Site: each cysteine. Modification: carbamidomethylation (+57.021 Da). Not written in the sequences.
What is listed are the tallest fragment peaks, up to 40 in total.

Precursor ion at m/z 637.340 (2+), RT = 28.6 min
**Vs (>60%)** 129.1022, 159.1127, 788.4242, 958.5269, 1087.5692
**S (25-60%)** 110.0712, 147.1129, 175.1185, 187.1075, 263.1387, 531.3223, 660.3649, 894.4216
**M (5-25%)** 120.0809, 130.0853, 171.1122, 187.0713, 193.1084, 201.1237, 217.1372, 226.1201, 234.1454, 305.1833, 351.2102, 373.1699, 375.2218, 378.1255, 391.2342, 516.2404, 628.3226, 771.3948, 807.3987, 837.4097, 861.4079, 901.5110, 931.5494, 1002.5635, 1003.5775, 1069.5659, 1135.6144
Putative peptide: SVEGLQEGSVLR [confident, 99%]
Mods: none
Formula: C53H92N16O20
Share of listed intensity explained: 49%
Organism: Bos taurus
Order taken from the database: S1-V2, G8-L11
Fragment annotation:
159.1127,a_2
958.5269,y_9
1087.5692,y_10
788.4242,y_7
187.1075,b_2
660.3649,y_6
531.3223,y_5
175.1185,y_1
771.3948,y_7-NH3
171.1122,internal GL
1069.5659,y_10-H2O
901.5110,y_8
187.0713,internal EG
373.1699,b_4

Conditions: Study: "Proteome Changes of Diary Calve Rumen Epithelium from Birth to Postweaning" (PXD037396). The sample material stems from Bos taurus. The study follows how the rumen epithelium of dairy calves changes in protein make-up from birth to after weaning. Male Holstein calves were sampled at day 0, 30, 60 and 90 of age, five per age. Their rumen epithelium was profiled by label-free shotgun proteomics. Conditions of this sample: strain: Holstein; material: rumen epithelium. The proteins underwent trypsin digestion. Recorded with HCD fragmentation (instrument: Q Exactive HF).